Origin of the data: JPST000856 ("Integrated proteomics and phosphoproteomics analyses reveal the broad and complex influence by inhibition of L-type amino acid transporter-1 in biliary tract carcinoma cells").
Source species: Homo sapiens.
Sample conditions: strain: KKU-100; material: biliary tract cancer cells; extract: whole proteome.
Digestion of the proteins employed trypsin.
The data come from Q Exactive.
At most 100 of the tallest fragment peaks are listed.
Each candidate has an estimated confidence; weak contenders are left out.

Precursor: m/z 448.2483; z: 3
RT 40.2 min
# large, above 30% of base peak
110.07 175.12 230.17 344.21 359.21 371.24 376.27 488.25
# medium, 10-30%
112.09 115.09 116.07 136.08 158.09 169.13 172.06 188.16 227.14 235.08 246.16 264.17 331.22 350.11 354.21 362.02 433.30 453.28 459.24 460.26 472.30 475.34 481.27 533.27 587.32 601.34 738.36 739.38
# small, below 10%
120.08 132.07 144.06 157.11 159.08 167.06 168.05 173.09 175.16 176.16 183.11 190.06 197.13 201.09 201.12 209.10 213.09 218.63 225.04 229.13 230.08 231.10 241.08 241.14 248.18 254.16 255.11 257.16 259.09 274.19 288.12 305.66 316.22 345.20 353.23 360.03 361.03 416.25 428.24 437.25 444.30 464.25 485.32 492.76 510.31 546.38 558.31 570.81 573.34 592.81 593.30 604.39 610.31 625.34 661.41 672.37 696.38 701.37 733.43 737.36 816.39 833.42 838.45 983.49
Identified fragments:
- 175.12: y1
- 274.19: y2
- 371.24: y3
- 264.17: y4^2+
- 428.24: y7^2+
- 492.76: y8^2+
- 359.21: b1
- 488.25: b2
- 587.32: b3
- 701.37: b4
- 816.39: b5
- 157.11: y1-H2O
- 158.09: y1-NH3
- 257.16: y2-NH3
- 353.23: y3-H2O
- 354.21: y3-NH3
- 510.31: y4-NH3
- 625.34: y5-NH3
- 739.38: y6-NH3
- 838.45: y7-NH3
- 331.22: a1
- 460.26: a2
- 112.09: imm. R-NH3
- 230.17: tag ion
Hits:
1. [+229.1629]-EEVNDRPVR: 0.99
PTMs: a TMT 6/10/11-plex tag on the N-terminus
Formula: C53[13C]4H96N17[15N]O19
Bond coverage: 8 of 8
Source protein: Protein PRRC2C (PRRC2C, Q9Y520)
Protein positions: 1003-1011
Organism: Homo sapiens
Precursor neutral mass: 1341.723 Da